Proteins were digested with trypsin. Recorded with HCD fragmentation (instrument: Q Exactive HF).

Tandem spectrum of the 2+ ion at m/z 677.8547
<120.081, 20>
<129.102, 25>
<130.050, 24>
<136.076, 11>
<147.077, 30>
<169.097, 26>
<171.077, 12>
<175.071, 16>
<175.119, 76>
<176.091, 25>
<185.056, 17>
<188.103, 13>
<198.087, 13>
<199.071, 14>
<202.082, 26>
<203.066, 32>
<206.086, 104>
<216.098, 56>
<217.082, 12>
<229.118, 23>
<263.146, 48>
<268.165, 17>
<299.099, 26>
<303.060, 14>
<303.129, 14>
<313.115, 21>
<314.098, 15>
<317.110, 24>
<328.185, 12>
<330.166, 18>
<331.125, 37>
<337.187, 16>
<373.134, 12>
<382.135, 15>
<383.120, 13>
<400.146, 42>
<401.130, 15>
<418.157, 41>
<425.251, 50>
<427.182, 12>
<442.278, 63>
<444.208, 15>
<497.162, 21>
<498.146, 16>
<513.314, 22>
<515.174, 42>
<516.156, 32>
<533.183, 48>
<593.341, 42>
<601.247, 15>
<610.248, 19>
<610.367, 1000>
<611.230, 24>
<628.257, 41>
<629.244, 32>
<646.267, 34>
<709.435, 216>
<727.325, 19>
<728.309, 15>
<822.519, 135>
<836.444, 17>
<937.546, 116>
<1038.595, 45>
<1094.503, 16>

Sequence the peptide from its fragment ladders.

For the precursor at m/z 677.8547 in charge state 2+, the neutral mass is 1353.695 Da.

With water plus a proton (19.018) as the starting point, the y ladder from the C-terminus reads:
y1 175.119: +156.101 = R
y? 442.278: +267.159 = unidentified residues
y? 513.314: +71.036 = A
y? 610.367: +97.053 = P
y? 709.435: +99.068 = V
y? 822.519: +113.084 = L/I
y? 937.546: +115.027 = D
y? 1038.595: +101.049 = T
Final y -> MH+: 316.11 = unidentified residues

b series, N-terminal end first, starting from the mass of a proton (1.007):
b2 203.066: +202.059 = perhaps A + M, or C + V, or D + S (order unknown)
b3 317.110: +114.044 = N
b4 418.157: +101.047 = T
b5 533.183: +115.026 = D
b6 646.267: +113.084 = L/I

These singly charged ions give only part of the sequence: <gap 202.059>NTDLVPA<gap 267.159>R. Leu and Ile weigh the same, so both are written L.

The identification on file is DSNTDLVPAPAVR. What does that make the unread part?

Gap 202.059 -> DS (202.059)
Gap 267.159 -> PAV (267.158)
The whole peptide comes to 1353.689 Da, against 1353.695 measured.

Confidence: 0.99
Assignments: 610.367 = y6, 709.435 = y7, 822.519 = y8, 937.546 = y9, 175.119 = y1, 442.278 = y4, 216.098 = internal NT, 425.251 = y4-NH3, 533.183 = b5, 1038.595 = y10, 515.174 = b5-H2O, 400.146 = b4-H2O, 593.341 = y6-NH3, 418.157 = b4, 628.257 = b6-H2O, 331.125 = internal NTD, 646.267 = b6, 516.156 = b5-NH3, 629.244 = b6-NH3, 203.066 = b2, 202.082 = internal SN, 169.097 = internal PA, 299.099 = b3-H2O, 317.110 = b3, 229.118 = internal DL, 513.314 = y5, 313.115 = internal NTD-H2O, 727.325 = b7-H2O, 330.166 = internal TDL, 268.165 = internal VPA, 185.056 = b2-H2O, 175.071 = a2, 337.187 = internal PAPA, 728.309 = b7-NH3, 444.208 = internal NTDL, 401.130 = b4-NH3, 199.071 = internal TD-H2O, 303.129 = internal SNT, 198.087 = internal NT-H2O, 188.103 = internal NT-CO, 328.185 = internal DLV, 217.082 = internal TD